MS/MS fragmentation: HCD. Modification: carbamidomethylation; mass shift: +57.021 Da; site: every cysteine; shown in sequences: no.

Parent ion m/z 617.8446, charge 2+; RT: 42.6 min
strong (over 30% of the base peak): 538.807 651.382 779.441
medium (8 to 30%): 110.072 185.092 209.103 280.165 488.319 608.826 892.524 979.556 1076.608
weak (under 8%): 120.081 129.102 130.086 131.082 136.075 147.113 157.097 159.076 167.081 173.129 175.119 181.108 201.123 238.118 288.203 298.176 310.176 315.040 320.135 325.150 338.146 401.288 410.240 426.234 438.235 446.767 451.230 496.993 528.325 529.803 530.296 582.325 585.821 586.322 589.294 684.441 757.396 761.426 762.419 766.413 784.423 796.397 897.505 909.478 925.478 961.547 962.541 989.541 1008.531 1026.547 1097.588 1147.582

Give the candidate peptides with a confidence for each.
ASPSIQYSILR
Assignment confidence: near certain

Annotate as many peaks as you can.
  131.082 a2
  136.075 immonium Y
  157.097 int. SP-CO
  159.076 b2
  167.081 int. SP-H2O
  173.129 int. SI-CO
  175.119 y1
  185.092 int. SP
  201.123 int. SI
  238.118 b3-H2O
  280.165 int. PSI-H2O
  288.203 y2
  298.176 int. PSI
  325.150 b4-H2O
  401.288 y3
  426.234 int. PSIQ
  438.235 b5-H2O
  446.767 y7²⁺
  488.319 y4
  529.803 y9-H2O²⁺
  530.296 y9-NH3²⁺
  538.807 y9²⁺
  582.325 y10²⁺
  589.294 int. PSIQY
  651.382 y5
  761.426 y6-H2O
  762.419 y6-NH3
  779.441 y6
  892.524 y7
  961.547 y8-H2O
  979.556 y8
  1076.608 y9

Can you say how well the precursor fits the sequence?
The computed m/z is 617.8431; the error is therefore +2.4 ppm.

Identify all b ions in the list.
b2.

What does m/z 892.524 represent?
Peak m/z 892.524 -> y7: the last 7 residues (IQYSILR), charge 1+.